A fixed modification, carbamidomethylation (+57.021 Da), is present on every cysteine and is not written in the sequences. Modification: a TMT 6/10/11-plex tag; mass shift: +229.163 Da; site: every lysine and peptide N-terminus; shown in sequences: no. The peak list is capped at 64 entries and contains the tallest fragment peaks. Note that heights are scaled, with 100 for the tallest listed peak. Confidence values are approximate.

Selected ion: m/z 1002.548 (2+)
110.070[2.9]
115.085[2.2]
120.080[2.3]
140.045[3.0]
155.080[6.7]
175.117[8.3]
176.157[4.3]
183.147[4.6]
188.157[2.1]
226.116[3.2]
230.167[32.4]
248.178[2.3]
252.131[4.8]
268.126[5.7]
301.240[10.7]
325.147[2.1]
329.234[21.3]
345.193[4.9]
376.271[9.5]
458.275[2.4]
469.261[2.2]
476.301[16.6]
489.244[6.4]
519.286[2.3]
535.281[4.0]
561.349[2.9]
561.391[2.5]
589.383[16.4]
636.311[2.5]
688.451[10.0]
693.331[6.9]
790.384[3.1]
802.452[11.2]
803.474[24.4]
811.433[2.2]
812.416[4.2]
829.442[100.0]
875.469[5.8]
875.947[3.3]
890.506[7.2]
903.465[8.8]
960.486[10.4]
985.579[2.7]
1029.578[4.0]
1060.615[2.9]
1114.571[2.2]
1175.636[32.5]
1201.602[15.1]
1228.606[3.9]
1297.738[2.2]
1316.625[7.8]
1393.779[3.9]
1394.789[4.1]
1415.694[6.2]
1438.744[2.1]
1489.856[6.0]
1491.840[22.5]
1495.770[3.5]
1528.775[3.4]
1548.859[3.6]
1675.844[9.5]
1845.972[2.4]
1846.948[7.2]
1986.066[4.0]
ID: VFLVDSIGDPQLQTSR
Posterior probability: 0.99
Mods: only the fixed ones
Formula: C86[13C]4H147N22[15N]O28
Calculated monoisotopic mass: 2003.0890 Da
Bond coverage: 9 of 15
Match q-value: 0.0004
Protein: Macrophage mannose receptor 1-like (NEMVEDRAFT_v1g196785, A7RGD7)
Precursor neutral mass: 2003.081 Da
Marked peaks: 175.117 y1 | 829.442 y7 | 1114.571 y10 | 1201.602 y11 | 1316.625 y12 | 1415.694 y13 | 1528.775 y14 | 1675.844 y15 | 329.234 b1 | 476.301 b2 | 589.383 b3 | 688.451 b4 | 803.474 b5 | 890.506 b6 | 1060.615 b8 | 1175.636 b9 | 811.433 y7-H2O | 812.416 y7-NH3 | 985.579 b7-H2O | 301.240 a1 | 561.391 a3 | 226.116 internal PQ | 120.080 Imm-F | 230.167 intact tag

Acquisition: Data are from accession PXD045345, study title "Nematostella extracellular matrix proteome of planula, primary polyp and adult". Origin (species): Nematostella vectensis. Experimental condition: material: decellularized mesoglea (extracellular matrix). The proteins were cleaved with trypsin. Spectra from Q Exactive.